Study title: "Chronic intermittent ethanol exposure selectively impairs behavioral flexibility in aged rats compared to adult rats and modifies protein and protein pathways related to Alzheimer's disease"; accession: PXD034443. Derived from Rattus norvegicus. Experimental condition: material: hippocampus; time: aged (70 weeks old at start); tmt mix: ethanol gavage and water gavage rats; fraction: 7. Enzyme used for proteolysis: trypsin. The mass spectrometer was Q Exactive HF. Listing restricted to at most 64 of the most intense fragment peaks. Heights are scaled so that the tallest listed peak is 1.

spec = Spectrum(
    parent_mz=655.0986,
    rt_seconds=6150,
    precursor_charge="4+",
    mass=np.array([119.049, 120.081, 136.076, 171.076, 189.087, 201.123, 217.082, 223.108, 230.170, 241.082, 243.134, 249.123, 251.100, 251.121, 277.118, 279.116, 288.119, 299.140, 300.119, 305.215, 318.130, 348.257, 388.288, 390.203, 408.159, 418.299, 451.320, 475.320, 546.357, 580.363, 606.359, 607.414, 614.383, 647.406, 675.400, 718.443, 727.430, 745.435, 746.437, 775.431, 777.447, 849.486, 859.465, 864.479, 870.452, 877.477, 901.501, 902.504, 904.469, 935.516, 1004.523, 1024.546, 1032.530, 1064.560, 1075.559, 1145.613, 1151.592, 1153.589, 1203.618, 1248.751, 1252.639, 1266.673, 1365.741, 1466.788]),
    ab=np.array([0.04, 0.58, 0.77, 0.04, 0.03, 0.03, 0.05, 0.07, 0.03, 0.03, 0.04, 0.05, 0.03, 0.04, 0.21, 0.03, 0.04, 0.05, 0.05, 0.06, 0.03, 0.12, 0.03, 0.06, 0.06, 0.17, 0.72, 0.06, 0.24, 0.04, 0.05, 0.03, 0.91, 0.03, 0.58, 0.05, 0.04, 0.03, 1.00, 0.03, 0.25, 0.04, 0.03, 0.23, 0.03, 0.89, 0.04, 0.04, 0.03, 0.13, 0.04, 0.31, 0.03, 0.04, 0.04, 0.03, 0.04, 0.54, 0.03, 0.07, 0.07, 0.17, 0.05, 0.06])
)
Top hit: [TMTpro]-LQEAMFELVTSEASYYK[TMTpro] 99%
Modifications: a TMTpro tag on the N-terminus and a TMTpro tag on K17
Molecular formula: C107[13C]14H187N21[15N]4O36S
Bond coverage: 16 of 16
Source protein: Ephexin-1 (Ngef, Q5BKC9)
Position in protein: 265-281
Precursor neutral mass: 2616.365 Da
Stretches of unproven order: none
Assignments: 451.320 y1, 614.383 y2, 777.447 y3, 864.479 y4, 935.516 y5, 1064.560 y6, 1151.592 y7, 1252.639 y8, 418.299 b1, 546.357 b2, 675.400 b3, 746.437 b4, 877.477 b5, 1024.546 b6, 1153.589 b7, 1266.673 b8, 1365.741 b9, 1466.788 b10, 859.465 b5-18, 647.406 a3, 718.443 a4, 849.486 a5, 171.076 int TS-18, 189.087 int TS, 201.123 int VT, 217.082 int SE, 243.134 int EL, 249.123 int FE-28, 251.121 int MF-28, 277.118 int FE, 279.116 int MF, 288.119 int SEA, 300.119 int TSE-18, 318.130 int TSE, 390.203 int FEL, 408.159 int MFE, 120.081 Imm-F, 136.076 Imm-Y, 305.215 tag ion